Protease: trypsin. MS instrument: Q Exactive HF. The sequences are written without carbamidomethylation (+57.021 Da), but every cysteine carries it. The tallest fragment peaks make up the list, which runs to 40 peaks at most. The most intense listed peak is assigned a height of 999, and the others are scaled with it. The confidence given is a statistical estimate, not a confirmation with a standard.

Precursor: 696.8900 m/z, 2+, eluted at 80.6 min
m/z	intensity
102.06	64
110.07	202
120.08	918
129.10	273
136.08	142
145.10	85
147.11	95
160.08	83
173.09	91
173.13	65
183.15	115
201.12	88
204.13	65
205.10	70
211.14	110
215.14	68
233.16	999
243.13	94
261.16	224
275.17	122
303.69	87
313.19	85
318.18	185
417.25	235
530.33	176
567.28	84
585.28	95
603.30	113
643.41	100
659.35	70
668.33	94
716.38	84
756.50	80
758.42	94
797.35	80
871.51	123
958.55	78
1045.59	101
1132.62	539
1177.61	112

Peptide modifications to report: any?
No, none to report.

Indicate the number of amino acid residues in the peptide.
Number of residues: 13.

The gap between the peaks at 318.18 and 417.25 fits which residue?
The distance between the peaks is 99.07, which fits the residue mass of valine (V), 99.07.

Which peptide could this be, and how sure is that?
FISSSDLLLVGNK
Assignment confidence: 99%

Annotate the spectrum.
120.08 -> imm(F), 129.10 -> y1-H2O, 147.11 -> y1, 173.13 -> internal-IS-CO, 201.12 -> internal-IS, 233.16 -> a2, 261.16 -> b2, 318.18 -> y3, 417.25 -> y4, 530.33 -> y5, 643.41 -> y6, 756.50 -> y7, 871.51 -> y8, 958.55 -> y9, 1045.59 -> y10, 1132.62 -> b11

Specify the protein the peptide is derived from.
Ribosome biogenesis GTPase YqeH (yqeH, A0AAX1K293), residues 96 to 108.

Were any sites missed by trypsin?
None were missed.

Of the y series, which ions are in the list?
y1, y3, y4, y5, y6, y7, y8, y9 and y10.

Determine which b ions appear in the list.
b2 and b11.